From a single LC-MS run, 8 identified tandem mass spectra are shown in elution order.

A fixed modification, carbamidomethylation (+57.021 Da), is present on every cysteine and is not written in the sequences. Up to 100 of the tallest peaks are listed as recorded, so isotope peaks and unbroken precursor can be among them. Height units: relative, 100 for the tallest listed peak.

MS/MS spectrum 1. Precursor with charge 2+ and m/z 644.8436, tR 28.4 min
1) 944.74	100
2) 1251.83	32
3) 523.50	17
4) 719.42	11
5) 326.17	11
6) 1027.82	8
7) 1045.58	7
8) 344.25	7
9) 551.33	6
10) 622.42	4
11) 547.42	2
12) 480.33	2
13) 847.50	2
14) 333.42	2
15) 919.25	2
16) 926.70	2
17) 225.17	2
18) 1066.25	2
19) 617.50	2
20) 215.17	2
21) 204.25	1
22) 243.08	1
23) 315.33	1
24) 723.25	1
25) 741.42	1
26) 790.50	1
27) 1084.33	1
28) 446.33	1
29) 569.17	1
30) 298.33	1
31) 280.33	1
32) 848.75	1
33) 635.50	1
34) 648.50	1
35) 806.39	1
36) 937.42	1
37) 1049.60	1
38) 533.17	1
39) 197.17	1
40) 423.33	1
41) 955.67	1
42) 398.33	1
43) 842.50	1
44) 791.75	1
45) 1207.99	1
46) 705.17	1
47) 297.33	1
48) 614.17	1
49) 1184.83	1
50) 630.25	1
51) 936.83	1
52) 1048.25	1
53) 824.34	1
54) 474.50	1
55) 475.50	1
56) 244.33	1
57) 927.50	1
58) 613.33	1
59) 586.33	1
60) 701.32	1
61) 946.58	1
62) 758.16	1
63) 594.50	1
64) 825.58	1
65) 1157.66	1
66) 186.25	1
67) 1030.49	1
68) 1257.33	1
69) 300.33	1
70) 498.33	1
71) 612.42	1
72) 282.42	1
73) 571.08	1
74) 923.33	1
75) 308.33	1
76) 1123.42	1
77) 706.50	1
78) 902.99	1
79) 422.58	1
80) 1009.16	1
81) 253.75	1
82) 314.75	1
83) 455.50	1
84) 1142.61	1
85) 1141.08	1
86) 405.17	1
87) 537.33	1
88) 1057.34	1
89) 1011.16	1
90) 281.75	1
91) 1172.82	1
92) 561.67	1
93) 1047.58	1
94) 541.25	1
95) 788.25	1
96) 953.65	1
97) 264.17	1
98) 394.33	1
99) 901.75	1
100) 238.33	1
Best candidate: ELTPGAATTLEGK via the M+1 peak
Certainty: almost certain, 99%
Identified fragments: 547.42 (y5); 719.42 (y7); 944.74 (y10); 1045.58 (y11); 523.50 (y11(2+)); 344.25 (b3); 326.17 (b3-H2O); 480.33 (b5-H2O); 551.33 (b6-H2O); 622.42 (b7-H2O)

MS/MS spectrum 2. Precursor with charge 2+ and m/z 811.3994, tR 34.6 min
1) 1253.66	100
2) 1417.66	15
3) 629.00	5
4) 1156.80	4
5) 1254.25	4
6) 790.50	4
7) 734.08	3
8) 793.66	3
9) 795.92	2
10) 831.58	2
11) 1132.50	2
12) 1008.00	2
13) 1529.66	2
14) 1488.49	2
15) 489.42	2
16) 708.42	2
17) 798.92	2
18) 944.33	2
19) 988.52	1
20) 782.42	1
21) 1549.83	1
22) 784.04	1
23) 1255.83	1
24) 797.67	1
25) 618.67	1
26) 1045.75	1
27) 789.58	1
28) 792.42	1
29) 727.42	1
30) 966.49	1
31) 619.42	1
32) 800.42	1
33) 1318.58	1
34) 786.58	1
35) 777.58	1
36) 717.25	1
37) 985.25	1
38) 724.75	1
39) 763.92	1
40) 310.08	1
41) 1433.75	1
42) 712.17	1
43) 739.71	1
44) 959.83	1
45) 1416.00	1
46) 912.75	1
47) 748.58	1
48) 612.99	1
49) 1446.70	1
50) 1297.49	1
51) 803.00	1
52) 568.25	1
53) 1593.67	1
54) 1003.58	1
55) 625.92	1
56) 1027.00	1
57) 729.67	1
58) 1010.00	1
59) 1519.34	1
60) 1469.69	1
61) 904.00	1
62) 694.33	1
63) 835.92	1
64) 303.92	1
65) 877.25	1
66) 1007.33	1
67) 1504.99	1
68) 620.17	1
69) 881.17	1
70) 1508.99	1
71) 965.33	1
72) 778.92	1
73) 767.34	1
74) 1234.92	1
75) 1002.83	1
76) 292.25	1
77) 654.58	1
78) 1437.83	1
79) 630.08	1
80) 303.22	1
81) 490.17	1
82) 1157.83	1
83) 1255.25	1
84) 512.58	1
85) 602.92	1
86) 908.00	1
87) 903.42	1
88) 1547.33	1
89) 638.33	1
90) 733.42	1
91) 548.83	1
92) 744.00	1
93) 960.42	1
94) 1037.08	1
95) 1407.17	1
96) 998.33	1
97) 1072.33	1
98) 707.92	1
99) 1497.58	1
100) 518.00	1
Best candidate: GFYPPDINVEWQR via the M+1 peak
Certainty: almost certain, 99%
Identified fragments: 831.58 (y6); 1156.80 (y9); 1253.66 (y10); 790.50 (b7); 1132.50 (b10); 1157.83 (y9+i)

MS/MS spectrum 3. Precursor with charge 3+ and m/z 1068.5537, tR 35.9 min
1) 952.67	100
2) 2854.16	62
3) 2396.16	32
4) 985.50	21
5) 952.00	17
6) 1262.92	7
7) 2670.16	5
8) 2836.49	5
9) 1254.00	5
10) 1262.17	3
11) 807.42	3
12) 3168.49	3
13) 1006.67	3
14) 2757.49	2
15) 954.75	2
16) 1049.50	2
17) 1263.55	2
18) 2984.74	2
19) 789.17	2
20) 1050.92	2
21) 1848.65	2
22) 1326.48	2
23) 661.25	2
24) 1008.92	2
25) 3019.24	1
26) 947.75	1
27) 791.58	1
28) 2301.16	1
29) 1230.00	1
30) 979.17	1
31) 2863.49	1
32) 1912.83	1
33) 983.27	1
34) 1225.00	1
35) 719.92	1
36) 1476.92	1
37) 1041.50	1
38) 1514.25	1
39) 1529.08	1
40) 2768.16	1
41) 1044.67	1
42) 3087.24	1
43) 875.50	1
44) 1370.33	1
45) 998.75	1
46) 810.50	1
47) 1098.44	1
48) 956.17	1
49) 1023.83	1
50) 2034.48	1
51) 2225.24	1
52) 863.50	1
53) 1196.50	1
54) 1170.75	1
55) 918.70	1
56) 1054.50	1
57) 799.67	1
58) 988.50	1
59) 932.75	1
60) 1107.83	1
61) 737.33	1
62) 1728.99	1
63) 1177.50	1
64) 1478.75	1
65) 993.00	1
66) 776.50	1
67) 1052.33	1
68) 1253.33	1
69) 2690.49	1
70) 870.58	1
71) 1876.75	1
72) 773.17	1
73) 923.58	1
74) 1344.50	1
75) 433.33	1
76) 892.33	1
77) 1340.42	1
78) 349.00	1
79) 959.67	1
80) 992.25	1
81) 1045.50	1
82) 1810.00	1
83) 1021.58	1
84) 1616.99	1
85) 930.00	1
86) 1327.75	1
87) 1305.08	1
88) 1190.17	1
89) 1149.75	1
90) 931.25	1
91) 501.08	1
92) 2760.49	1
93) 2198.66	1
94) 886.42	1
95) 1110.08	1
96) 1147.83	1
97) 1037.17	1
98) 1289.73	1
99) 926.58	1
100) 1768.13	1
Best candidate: TFVPSFQPGQFNLGNIERYPGVQSYTVR via the M+2 peak
Certainty: highly likely, 90%
Identified fragments: 1006.67 (y9); 1262.17 (y22(2+)); 2670.16 (y23); 2757.49 (y24); 2854.16 (y25); 952.00 (y25(3+)); 985.50 (y26(3+)); 807.42 (b7); 1254.00 (y22-NH3(2+)); 2836.49 (y25-H2O)

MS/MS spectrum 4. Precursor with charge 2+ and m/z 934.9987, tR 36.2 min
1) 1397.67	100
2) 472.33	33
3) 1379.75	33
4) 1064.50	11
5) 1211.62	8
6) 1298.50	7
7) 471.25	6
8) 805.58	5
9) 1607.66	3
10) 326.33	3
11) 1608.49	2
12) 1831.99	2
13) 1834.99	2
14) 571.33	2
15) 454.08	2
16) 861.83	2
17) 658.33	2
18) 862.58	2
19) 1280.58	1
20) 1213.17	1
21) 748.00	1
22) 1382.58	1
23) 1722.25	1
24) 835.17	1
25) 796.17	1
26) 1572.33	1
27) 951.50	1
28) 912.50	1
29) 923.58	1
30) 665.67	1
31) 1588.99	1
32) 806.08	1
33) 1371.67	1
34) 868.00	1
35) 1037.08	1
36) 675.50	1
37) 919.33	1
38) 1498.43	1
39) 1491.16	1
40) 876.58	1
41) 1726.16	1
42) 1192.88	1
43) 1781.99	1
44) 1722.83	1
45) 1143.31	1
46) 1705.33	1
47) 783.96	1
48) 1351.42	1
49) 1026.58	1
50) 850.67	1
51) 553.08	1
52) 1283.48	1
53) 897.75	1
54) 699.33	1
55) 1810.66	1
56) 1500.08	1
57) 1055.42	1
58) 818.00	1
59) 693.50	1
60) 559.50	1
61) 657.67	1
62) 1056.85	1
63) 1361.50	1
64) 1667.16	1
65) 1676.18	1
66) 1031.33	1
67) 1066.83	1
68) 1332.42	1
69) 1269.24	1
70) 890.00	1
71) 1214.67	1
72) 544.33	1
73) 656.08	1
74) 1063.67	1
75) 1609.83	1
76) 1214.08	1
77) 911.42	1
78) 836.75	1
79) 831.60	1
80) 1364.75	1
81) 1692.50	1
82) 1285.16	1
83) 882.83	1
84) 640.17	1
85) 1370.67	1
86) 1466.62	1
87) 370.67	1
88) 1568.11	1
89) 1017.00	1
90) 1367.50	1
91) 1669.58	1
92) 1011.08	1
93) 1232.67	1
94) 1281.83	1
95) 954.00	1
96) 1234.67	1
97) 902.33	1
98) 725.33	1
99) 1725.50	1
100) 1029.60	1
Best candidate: SLGLTDNHIIFSVPIDQ
Certainty: highly likely, 90%
Identified fragments: 571.33 (y5); 805.58 (y7); 1397.67 (y12); 1064.50 (b10); 1211.62 (b11); 1298.50 (b12); 1607.66 (b15); 1379.75 (b13-H2O); 472.33 (b5 or y4); 1608.49 (b15+i)

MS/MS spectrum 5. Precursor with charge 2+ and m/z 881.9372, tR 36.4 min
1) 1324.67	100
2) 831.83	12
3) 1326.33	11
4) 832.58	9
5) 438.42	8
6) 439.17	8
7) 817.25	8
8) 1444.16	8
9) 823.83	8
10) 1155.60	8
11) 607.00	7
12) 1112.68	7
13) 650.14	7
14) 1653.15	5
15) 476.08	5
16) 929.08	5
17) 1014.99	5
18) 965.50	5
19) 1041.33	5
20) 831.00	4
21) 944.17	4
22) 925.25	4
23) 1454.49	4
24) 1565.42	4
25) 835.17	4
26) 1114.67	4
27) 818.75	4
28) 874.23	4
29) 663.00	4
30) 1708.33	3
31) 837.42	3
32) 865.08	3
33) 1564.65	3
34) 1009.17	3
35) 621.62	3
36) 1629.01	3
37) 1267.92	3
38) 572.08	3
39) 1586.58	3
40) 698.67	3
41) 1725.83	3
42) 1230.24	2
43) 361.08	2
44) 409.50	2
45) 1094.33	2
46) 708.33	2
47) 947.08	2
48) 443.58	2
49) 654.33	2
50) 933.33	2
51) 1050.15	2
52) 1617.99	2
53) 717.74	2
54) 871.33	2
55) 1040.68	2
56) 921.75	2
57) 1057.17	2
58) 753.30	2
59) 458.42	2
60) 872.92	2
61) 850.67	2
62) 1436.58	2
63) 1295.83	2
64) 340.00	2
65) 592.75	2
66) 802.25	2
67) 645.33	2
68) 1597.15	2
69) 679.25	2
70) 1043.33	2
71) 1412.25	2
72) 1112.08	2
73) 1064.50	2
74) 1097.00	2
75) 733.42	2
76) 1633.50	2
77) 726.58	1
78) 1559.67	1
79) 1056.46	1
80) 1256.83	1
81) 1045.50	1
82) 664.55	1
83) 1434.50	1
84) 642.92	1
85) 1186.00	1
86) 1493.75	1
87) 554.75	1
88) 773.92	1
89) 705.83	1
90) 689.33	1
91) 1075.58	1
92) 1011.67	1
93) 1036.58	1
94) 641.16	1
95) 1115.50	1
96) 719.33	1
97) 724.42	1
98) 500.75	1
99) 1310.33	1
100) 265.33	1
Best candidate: VPLQPDFQDDQFQGK via the M+1 peak
Certainty: almost certain, 99%
Identified fragments: 837.42 (y7); 965.50 (y8); 1112.68 (y9); 1324.67 (y11); 663.00 (y11(2+)); 831.83 (y14(2+)); 438.42 (b4); 1040.68 (b9); 1155.60 (b10)

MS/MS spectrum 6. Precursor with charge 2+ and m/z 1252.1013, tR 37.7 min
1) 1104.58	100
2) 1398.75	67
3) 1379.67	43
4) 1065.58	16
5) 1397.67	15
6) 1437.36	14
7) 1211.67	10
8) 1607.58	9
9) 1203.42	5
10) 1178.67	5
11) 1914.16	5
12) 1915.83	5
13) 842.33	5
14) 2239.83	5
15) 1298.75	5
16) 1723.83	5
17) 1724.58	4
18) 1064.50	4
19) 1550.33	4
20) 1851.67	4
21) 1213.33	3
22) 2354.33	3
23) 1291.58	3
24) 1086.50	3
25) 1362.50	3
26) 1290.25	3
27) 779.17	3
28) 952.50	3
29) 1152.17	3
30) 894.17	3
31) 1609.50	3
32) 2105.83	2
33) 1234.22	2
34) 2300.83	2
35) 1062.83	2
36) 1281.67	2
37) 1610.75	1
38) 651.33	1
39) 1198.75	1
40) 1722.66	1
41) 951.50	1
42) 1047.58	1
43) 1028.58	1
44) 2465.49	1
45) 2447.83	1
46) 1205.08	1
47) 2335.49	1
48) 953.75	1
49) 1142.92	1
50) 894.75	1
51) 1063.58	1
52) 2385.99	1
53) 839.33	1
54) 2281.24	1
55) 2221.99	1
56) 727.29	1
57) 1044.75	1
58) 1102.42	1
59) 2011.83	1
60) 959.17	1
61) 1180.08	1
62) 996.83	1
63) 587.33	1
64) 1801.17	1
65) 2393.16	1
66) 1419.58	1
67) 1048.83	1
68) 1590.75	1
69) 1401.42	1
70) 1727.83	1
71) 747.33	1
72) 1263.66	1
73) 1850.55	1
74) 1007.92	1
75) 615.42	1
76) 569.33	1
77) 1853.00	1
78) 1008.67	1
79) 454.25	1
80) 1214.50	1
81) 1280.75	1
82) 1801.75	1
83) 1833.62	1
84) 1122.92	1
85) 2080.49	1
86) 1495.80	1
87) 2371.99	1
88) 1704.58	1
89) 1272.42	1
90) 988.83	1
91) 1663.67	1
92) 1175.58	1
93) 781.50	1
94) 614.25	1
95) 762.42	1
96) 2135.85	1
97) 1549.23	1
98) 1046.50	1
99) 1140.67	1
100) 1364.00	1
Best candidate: SLGLTDNHIIFSVPIDQCIDDE via the M+2 peak
Certainty: almost certain, 98%
Identified fragments: 779.17 (y6); 894.17 (y7); 1104.58 (y9); 1203.42 (y10); 1290.25 (y11); 1437.36 (y12); 1065.58 (y18(2+)); 1064.50 (b10); 1211.67 (b11); 1298.75 (b12); 1397.67 (b13); 1607.58 (b15); 1086.50 (y9-H2O); 1379.67 (b13-H2O); 2105.83 (b19-H2O)

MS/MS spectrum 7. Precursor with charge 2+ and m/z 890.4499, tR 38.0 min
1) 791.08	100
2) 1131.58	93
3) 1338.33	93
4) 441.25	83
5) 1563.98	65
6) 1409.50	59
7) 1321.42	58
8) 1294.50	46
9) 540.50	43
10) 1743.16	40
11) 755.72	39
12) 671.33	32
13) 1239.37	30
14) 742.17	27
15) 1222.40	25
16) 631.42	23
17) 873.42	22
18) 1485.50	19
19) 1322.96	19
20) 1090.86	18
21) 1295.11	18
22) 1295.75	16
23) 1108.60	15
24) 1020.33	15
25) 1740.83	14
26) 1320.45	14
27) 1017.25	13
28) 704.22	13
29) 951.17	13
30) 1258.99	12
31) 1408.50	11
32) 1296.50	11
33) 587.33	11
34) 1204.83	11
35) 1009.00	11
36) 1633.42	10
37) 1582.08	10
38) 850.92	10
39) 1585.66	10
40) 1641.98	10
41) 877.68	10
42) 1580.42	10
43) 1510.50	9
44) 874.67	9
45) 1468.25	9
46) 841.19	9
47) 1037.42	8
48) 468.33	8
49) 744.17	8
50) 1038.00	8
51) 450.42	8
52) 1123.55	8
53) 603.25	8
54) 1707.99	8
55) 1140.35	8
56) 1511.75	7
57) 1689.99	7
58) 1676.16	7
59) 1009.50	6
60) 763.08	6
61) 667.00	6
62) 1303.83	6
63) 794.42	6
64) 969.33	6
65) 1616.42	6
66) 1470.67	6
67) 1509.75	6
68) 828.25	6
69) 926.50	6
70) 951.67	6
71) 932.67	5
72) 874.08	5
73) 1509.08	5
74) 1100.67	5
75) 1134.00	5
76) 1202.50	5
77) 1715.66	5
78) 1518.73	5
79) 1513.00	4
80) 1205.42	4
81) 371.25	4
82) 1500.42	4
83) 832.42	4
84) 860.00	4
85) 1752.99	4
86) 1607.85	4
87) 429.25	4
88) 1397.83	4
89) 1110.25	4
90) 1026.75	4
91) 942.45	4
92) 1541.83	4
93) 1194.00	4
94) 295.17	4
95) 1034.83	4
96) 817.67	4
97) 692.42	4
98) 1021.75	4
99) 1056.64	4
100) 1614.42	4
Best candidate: VVATNYNQFAMVFFK via the M+1 peak
Certainty: almost certain, 99%
Identified fragments: 441.25 (y3); 540.50 (y4); 671.33 (y5); 742.17 (y6); 1017.25 (y8); 1131.58 (y9); 1294.50 (y10); 1408.50 (y11); 1509.75 (y12); 755.72 (y12(2+)); 791.08 (y13(2+)); 371.25 (b4); 1037.42 (b9); 1108.60 (b10); 1239.37 (b11); 1338.33 (b12); 1485.50 (b13); 468.33 (b5-NH3); 631.42 (b6-NH3); 873.42 (b8-NH3); 1020.33 (b9-NH3); 1222.40 (b11-NH3); 1320.45 (b12-H2O); 1009.50 (a9)

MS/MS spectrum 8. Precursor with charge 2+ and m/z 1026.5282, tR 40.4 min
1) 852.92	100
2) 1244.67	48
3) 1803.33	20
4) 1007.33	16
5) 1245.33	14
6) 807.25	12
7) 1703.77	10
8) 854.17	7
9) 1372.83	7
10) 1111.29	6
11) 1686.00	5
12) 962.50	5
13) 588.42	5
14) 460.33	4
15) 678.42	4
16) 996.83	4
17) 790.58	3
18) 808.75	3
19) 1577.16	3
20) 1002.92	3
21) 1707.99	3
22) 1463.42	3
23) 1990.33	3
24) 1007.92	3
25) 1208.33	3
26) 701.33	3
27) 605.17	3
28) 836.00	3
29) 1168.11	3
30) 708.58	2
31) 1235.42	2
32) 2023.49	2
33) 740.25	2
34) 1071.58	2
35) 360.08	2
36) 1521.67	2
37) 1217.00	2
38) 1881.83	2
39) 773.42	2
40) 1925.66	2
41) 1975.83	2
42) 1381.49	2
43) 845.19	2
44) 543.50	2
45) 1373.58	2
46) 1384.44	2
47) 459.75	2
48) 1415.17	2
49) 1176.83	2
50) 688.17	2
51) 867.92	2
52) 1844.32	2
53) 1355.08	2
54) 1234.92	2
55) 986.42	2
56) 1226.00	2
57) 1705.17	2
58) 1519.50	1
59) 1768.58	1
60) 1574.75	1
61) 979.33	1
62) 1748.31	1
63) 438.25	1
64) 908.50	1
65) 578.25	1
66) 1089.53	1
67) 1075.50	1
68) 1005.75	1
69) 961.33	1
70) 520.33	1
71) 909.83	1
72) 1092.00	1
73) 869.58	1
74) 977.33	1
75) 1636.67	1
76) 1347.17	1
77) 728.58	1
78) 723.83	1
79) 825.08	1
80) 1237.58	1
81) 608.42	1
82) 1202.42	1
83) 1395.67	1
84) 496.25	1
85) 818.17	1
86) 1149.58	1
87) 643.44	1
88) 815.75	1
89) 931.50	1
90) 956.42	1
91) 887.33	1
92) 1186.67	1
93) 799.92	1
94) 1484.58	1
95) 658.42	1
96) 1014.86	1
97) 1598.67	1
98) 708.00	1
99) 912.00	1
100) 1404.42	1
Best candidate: TFVPSFQPGQFNLGNIER via the M+1 peak
Certainty: almost certain, 99%
Identified fragments: 588.42 (y5); 701.33 (y6); 962.50 (y8); 1244.67 (y11); 1372.83 (y12); 1703.77 (y15); 852.92 (y15(2+)); 1803.33 (y16); 807.25 (b7); 1686.00 (y15-H2O); 790.58 (b7-NH3); 1071.58 (b10-H2O)

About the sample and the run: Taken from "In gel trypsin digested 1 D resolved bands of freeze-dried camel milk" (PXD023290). The sample was obtained from Camelus dromedarius. Soluble protein fraction resolved on 14% SDS-PAGE under reducing conditions; bands in-gel digested with trypsin (1:30, 18 h), C18 ZipTip cleanup, nanoLC-MS/MS on LTQ Orbitrap XL. Sample conditions: material: milk powder; treatment: freeze drying; extract: soluble protein fraction, in-gel trypsin digest. The protein sample was treated with trypsin for digestion. The instrument in this experiment was LTQ Orbitrap XL. Expect fragment mass errors of up to 0.5 m/z.